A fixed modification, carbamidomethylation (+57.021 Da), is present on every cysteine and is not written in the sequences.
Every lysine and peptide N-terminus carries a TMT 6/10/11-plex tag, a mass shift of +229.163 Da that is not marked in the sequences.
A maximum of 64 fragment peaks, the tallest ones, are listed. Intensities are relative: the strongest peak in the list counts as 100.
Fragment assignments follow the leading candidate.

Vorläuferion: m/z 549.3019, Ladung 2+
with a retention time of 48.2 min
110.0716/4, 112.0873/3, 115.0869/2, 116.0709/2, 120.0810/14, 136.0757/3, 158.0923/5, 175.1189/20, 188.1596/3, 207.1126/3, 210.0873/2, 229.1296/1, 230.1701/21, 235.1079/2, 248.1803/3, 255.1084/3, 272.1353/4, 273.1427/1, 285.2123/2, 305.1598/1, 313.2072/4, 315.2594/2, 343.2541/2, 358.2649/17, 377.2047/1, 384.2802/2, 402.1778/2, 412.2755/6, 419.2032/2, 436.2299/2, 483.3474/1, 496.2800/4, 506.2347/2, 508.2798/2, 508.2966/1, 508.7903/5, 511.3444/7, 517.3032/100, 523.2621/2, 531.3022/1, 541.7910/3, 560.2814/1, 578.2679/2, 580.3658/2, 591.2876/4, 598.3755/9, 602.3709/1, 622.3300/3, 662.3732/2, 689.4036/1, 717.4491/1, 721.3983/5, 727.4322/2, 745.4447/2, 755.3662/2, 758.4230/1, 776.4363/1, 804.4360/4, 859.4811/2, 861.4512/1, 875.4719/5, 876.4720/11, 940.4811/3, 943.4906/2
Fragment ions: y1 +R = 175.1189, y3 +FN = 436.2299, y4 +S = 523.2621, y5 +V = 622.3300, y6 +V = 721.3983, b1 +M(ox) = 377.2047, b4 +VVS = 662.3732, y1-NH3 = 158.0923, y2-NH3 = 272.1353, y3-NH3 = 419.2032, y4-NH3 = 506.2347, b2-CH4SO = 412.2755, b3-CH4SO = 511.3444, b4-CH4SO = 598.3755, b5-CH4SO = 745.4447, b6-CH4SO = 859.4811, p-CH4SO++ = 517.3032, imm(R-NH3) = 112.0873, imm(F) = 120.0810, intact tag = 230.1701
Peptide call: M(ox)VVSFNR (0.99)
Theoretical neutral mass: 1096.5902 Da
Error: -0.9 ppm
Cleavages seen: 5 of 6
Precursor neutral mass: 1096.589 Da

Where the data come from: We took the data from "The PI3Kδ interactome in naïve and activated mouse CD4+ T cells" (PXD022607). Sample organism: Mus musculus. Streptavidin pull-down of p110δ-AviTag or control from lysates; in-gel trypsin digestion; TMT10plex labelling; high-pH reversed-phase fractionation; nLC-MS/MS on Q Exactive Plus with HCD. Sample details: material: CD4+ T cell blasts; extract: streptavidin affinity purification; mixed: p110δ-AviTag vs control pull-down, unstimulated vs TCR-stimulated. enzyme=trypsin. Note that the data were acquired on Q Exactive Plus with HCD fragmentation.